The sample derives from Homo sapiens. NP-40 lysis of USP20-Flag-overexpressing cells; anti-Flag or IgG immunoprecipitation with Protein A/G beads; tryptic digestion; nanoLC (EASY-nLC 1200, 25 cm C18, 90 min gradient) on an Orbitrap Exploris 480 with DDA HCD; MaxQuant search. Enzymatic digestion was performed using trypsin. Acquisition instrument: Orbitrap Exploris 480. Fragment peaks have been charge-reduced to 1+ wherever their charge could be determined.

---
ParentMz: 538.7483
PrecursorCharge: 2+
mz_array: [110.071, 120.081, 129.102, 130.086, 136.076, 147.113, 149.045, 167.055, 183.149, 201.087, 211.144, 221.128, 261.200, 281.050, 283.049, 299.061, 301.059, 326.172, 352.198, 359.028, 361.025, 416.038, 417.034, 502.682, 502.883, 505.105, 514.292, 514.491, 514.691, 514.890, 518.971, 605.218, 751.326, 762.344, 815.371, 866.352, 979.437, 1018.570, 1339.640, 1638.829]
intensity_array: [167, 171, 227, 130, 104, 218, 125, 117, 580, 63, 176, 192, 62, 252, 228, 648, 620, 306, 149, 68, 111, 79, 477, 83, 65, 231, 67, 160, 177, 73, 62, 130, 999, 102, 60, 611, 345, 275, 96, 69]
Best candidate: PLDPDNYDK
How sure: confident, 99%
PTMs: none | Elemental formula: C47H69N11O18 | Calculated mass: 1075.4822 Da | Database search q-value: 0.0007 | Protein: 6-phosphofructo-2-kinase/fructose-2,6-bisphosphatase 2 (PFKFB2, O60825) | Position in protein: 203-211
Marked peaks:
y1-H2O+	129.102
y1-NH3+	130.086
imm Y	136.076
y1+	147.113
a2+	183.149
b2+	211.144
b3+	326.172
internal-PDNYD	605.218
y6+	751.326
y7+	866.352
y8+	979.437